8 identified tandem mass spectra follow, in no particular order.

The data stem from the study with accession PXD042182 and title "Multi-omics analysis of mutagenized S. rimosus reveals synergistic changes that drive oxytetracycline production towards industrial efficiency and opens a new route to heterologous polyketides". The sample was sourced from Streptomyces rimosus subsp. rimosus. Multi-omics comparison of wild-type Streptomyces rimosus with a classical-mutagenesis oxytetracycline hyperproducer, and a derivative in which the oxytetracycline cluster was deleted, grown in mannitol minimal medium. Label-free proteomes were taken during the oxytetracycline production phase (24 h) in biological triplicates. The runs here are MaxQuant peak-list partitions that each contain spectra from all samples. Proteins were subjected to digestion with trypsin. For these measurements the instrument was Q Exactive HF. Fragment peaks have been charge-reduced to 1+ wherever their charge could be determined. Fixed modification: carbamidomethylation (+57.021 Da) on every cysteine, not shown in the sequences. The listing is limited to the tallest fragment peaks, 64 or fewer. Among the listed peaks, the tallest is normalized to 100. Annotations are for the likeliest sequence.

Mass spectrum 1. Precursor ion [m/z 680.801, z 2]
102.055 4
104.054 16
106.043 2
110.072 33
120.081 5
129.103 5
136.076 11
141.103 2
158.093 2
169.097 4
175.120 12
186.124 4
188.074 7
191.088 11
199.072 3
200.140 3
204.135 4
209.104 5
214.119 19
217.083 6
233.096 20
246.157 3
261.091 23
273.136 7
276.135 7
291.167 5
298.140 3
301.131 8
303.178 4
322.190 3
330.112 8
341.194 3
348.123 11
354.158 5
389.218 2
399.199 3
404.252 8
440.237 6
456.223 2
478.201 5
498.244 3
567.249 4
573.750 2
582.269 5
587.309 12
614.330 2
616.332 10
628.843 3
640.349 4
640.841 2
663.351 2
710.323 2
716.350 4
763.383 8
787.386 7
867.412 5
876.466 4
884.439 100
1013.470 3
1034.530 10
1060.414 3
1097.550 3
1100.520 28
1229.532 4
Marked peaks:
175.120,y1
303.178,y2
440.237,y3
587.309,y4
716.350,y5
787.386,y6
884.439,y7
1100.520,y9
261.091,b2
348.123,b3
158.093,y1-NH3
867.412,y7-NH3
498.244,y8-H2O^2+
330.112,b3-H2O
233.096,a2
141.103,internal PA-CO
169.097,internal PA
199.072,internal ES-H2O
217.083,internal ES
298.140,internal EPA
582.269,internal PAEFH
710.323,internal PAEFHQ
102.055,imm E
104.054,imm M
110.072,imm H
120.081,imm F
Match: MESEPAEFHQR
Reliability: 0.99
Modified residues: none | Protein's organism: Streptomyces rimosus | Neutral mass: 1359.587 Da | Order not fixed by the main ion series: M1-E2

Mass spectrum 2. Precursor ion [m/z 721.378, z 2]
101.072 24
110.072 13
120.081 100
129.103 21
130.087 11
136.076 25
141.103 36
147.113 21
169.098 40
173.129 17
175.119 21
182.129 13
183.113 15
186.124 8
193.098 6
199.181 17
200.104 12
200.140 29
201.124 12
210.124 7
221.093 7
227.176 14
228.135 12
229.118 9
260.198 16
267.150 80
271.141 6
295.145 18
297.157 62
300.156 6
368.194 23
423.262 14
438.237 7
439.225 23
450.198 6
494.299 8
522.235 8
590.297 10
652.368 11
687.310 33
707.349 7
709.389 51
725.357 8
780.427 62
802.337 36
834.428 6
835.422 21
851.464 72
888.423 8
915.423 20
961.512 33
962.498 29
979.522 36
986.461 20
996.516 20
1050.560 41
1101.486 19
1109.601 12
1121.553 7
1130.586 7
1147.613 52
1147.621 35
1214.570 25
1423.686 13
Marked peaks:
147.113,y1
260.198,y2
423.262,y3
494.299,y4
652.368,y6
709.389,y7
780.427,y8
851.464,y9
979.522,y10
1050.560,y11
1147.613,y12
295.145,b2
129.103,y1-H2O
130.087,y1-NH3
961.512,y10-H2O
962.498,y10-NH3
1130.586,y12-NH3
267.150,a2
141.103,internal PA-CO
169.098,internal PA
200.104,internal AQ
271.141,internal AQA
297.157,internal PAQ
368.194,internal PAQA
101.072,imm Q
120.081,imm F
136.076,imm Y
Match: FFPAQAAGGTAYLK
Reliability: 0.99
Modified residues: none | Protein's organism: Streptomyces rimosus | Neutral mass: 1440.741 Da | Order not fixed by the main ion series: G9-T10

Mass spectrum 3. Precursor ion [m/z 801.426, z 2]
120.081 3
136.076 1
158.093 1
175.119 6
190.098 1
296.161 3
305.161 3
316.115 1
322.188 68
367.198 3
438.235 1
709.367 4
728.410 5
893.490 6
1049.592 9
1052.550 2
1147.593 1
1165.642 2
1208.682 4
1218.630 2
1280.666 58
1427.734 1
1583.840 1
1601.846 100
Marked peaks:
175.119,y1
322.188,y2
893.490,y7
1049.592,y8
296.161,b3
367.198,b4
438.235,b5
709.367,b7
1052.550,b10
1165.642,b11
1280.666,b12
1427.734,b13
158.093,y1-NH3
305.161,y2-NH3
1147.593,y9-NH3
1218.630,y10-NH3
1601.846,precursor
120.081,imm F
Match: (pyro)-QALAADRPFVIDFR
Reliability: 0.99
Modified residues: cyclisation to pyroglutamate on the N-terminus | Protein's organism: Streptomyces rimosus | Neutral mass: 1600.837 Da | Order not fixed by the main ion series: Q1-L3, P8-V10

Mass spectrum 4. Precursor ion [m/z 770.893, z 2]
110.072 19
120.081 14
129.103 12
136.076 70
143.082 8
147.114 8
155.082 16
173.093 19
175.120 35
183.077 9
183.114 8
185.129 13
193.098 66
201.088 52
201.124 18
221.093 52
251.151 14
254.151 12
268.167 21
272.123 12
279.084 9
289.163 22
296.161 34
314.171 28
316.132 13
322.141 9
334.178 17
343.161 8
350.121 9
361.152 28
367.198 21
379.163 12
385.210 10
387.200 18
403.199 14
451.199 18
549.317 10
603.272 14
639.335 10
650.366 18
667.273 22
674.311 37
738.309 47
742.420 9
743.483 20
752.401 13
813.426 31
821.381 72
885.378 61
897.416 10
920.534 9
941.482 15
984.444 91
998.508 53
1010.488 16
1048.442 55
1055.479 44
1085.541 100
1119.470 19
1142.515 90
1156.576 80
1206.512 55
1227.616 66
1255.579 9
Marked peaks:
175.120,y1
289.163,y3
549.317,y5
650.366,y6
813.426,y7
941.482,y8
998.508,y9
1085.541,y10
1156.576,y11
1227.616,y12
201.088,b2
314.171,b3
385.210,b4
183.077,b2-H2O
296.161,b3-H2O
367.198,b4-H2O
173.093,a2
120.081,imm F
136.076,imm Y
Match: EALAASGQYTFLGGR
Reliability: 0.99
Modified residues: none | Protein's organism: Streptomyces rimosus | Neutral mass: 1539.771 Da | Order not fixed by the main ion series: E1-A2, F11-L12

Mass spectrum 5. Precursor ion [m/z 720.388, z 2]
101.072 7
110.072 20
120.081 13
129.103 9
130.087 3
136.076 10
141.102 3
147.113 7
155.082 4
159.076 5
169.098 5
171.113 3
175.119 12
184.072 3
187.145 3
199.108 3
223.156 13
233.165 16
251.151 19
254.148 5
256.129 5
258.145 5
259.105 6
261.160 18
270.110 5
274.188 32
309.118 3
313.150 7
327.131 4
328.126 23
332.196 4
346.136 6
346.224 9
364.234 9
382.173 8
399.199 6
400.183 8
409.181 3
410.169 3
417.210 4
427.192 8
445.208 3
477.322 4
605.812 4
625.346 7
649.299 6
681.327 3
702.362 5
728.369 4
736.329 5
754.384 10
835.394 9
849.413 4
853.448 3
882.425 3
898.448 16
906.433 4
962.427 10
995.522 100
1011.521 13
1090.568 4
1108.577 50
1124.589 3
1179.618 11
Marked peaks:
175.119,y1
274.188,y2
625.346,y5
754.384,y6
853.448,y7
1011.521,y9
1108.577,y10
1179.618,y11
261.160,b2
332.196,b3
1090.568,y10-H2O
233.165,a2
256.129,internal PGT
258.145,internal GTV
110.072,imm H
120.081,imm F
Match: FLAPGTVEHVDVR
Reliability: 0.99
Modified residues: none | Protein's organism: Streptomyces rimosus | Neutral mass: 1438.761 Da | Order not fixed by the main ion series: F1-L2, G5-T6, H9-D11

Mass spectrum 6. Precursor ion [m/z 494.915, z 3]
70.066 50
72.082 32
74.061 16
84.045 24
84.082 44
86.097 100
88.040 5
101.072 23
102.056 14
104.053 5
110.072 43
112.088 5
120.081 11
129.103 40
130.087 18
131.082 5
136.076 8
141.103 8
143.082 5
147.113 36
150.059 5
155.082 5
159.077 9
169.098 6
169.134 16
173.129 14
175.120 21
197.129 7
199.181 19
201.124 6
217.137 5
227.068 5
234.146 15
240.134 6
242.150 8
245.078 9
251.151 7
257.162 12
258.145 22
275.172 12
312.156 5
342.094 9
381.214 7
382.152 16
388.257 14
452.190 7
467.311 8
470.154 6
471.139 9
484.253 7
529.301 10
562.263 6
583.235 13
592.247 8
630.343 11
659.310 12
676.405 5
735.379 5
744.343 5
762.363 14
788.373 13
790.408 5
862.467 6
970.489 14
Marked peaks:
175.120,y1
562.263,y5
659.310,y6
484.253,b4
735.379,b7-H2O
70.066,imm P
74.061,imm T
84.045,imm E-H2O
102.056,imm E
112.088,imm R-NH3
Match: (ac)-TRPSPATAPSEGNR
Reliability: 0.90
Modified residues: acetylation on the N-terminus | Protein's organism: Streptomyces rimosus | Neutral mass: 1481.723 Da | Order not fixed by the main ion series: T1-S4, P5-A8, S10-N13

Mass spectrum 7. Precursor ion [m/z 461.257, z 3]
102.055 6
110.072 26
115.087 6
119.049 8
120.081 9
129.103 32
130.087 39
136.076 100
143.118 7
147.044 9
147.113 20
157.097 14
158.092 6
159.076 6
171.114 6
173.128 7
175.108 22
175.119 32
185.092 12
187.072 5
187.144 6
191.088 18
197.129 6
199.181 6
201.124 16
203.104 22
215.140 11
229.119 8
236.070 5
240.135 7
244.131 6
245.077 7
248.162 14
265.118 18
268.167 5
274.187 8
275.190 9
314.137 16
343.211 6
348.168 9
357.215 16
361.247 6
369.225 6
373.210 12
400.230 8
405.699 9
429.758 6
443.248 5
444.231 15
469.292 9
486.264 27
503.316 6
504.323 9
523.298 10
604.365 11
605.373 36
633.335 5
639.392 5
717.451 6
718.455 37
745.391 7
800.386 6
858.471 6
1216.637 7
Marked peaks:
175.119,y1
343.211,y3
800.386,y8
469.292,b4
639.392,b6
158.092,y1-NH3
Match: RLQAIGADDVAPR
Reliability: 0.90
Modified residues: none | Protein's organism: Streptomyces rimosus | Neutral mass: 1380.749 Da | Order not fixed by the main ion series: R1-A4, A7-V10, A11-P12

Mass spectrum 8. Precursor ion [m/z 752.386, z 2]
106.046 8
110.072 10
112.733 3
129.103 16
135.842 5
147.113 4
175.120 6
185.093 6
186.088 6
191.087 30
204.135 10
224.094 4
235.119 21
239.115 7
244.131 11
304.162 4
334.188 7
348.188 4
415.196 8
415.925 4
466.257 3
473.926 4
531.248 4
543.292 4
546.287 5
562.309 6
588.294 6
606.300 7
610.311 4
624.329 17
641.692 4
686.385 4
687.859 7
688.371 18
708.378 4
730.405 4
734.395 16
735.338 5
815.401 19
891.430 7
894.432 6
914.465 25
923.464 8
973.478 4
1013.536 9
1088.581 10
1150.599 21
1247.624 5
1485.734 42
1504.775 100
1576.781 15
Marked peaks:
147.113,y1
204.135,y2
543.292,y7
815.401,y11
914.465,y12
1013.536,y13
1150.599,y14
624.329,y15^2+
186.088,b2
129.103,y1-H2O
239.115,b3-H2O
606.300,b15-H2O^2+
334.188,internal PHV
110.072,imm H
Match: GQAPHVVGGGTGPGGAGK
Reliability: 0.99
Modified residues: none | Protein's organism: Streptomyces rimosus | Neutral mass: 1502.757 Da | Order not fixed by the main ion series: G1-Q2, G8-T11, G12-A16